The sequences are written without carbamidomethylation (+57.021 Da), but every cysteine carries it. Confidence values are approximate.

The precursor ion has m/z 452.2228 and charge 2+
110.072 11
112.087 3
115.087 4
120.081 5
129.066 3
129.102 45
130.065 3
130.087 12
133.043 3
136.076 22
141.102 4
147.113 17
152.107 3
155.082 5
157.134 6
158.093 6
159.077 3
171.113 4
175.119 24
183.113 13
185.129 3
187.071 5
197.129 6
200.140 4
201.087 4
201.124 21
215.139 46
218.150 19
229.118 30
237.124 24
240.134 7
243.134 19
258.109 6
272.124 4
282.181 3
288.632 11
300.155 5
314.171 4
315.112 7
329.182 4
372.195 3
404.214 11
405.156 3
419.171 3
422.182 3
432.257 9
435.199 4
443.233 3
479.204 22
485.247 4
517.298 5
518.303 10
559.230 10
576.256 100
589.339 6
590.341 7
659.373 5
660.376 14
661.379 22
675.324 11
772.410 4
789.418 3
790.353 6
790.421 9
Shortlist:
1. LDVPGCSR - 0.99
Chemical formula: C36H62N12O13S; Theoretical neutral mass: 902.4280 Da; Explained intensity: 37%; Bond coverage: 6 of 7; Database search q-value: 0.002; Organism: Mus musculus; Precursor neutral mass: 902.431 Da; Specificity: one end was not made by the enzyme; Residues whose order the peaks leave open: C6-S7
Assignments:
110.072 11 ?
112.087 3 Imm-R-NH3
115.087 4 ?
120.081 5 ?
129.066 3 ?
129.102 45 ?
130.065 3 ?
130.087 12 ?
133.043 3 Imm-C(cam)
136.076 22 ?
141.102 4 ?
147.113 17 ?
152.107 3 ?
155.082 5 ?
157.134 6 ?
158.093 6 y1-NH3+
159.077 3 ?
171.113 4 ?
175.119 24 y1+
183.113 13 ?
185.129 3 ?
187.071 5 ?
197.129 6 ?
200.140 4 ?
201.087 4 ?
201.124 21 a2+
215.139 46 ?
218.150 19 ?
229.118 30 b2+
237.124 24 ?
240.134 7 ?
243.134 19 ?
258.109 6 ?
272.124 4 ?
282.181 3 ?
288.632 11 y5++
300.155 5 ?
314.171 4 ?
315.112 7 internal-PGC
329.182 4 ?
372.195 3 ?
404.214 11 ?
405.156 3 y3-NH3+
419.171 3 ?
422.182 3 y3+
432.257 9 ?
435.199 4 ?
443.233 3 ?
479.204 22 y4+
485.247 4 ?
517.298 5 ?
518.303 10 ?
559.230 10 y5-NH3+
576.256 100 y5+
589.339 6 ?
590.341 7 ?
659.373 5 ?
660.376 14 ?
661.379 22 ?
675.324 11 y6+
772.410 4 ?
789.418 3 ?
790.353 6 y7+
790.421 9 ?

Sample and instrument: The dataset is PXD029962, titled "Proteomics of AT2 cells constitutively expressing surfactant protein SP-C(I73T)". The sample was taken from Mus musculus. Recorded for this sample: strain: C57BL/6J; material: isolated lung alveolar type 2 cells; genotype: Sftpc I73T knock-in with Emc3 deletion in AT2 cells (I73T/CreERT;Emc3 flox/flox). The digestion used trypsin. Acquisition details: instrument Q Exactive HF, fragmentation HCD.